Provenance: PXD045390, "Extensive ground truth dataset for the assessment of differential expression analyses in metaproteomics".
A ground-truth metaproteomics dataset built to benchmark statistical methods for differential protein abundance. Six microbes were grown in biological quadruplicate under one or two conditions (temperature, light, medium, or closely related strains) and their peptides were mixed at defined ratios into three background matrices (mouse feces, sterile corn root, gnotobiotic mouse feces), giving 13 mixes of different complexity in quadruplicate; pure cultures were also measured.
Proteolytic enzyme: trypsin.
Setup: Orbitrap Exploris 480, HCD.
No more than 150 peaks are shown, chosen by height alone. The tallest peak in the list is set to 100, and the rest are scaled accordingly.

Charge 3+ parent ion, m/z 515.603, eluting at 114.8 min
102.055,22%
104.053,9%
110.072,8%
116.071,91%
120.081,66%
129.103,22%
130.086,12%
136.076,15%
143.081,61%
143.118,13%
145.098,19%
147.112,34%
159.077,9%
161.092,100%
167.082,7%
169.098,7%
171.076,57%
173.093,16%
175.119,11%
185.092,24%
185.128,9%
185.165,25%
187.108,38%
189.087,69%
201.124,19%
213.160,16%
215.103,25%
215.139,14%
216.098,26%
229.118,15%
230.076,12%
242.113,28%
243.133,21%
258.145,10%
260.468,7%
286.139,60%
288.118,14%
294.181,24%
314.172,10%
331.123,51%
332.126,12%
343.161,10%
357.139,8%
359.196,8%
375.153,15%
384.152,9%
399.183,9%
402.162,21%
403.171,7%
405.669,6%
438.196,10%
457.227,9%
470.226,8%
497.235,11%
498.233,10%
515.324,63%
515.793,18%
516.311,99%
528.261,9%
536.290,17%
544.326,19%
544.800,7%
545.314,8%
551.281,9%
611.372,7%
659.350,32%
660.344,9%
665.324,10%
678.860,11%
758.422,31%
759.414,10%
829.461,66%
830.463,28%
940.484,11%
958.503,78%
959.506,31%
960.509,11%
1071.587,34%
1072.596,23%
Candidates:
* STADVLEAVDHIFK | 0.99
Modifications: none
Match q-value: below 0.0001
Order taken from the database: S1-T2, A3-D4, H11-I12
Peaks accounted for: [(102.055, "imm. E"), (110.072, "imm. H"), (120.081, "imm. F"), (129.103, "y1-H2O"), (130.086, "y1-NH3"), (145.098, "int TA-CO"), (147.112, "y1"), (161.092, "a2"), (171.076, "b2-H2O"), (173.093, "int TA"), (185.165, "int VL-CO"), (187.108, "int DV-CO"), (189.087, "b2"), (213.160, "int VL"), (215.103, "int DV"), (215.139, "int LE-CO"), (242.113, "b3-H2O"), (243.133, "int LE"), (286.139, "int ADV"), (288.118, "int TAD"), (294.181, "y2"), (314.172, "int LEA"), (357.139, "b4-H2O"), (375.153, "b4"), (457.227, "int DVLE"), (536.290, "y9++"), (544.326, "y4"), (659.350, "y5"), (678.860, "y12++"), (758.422, "y6"), (829.461, "y7"), (830.463, "y7 M+1"), (940.484, "y8-H2O"), (958.503, "y8"), (959.506, "y8 M+1"), (960.509, "y8 M+2"), (1071.587, "y9"), (1072.596, "y9 M+1")]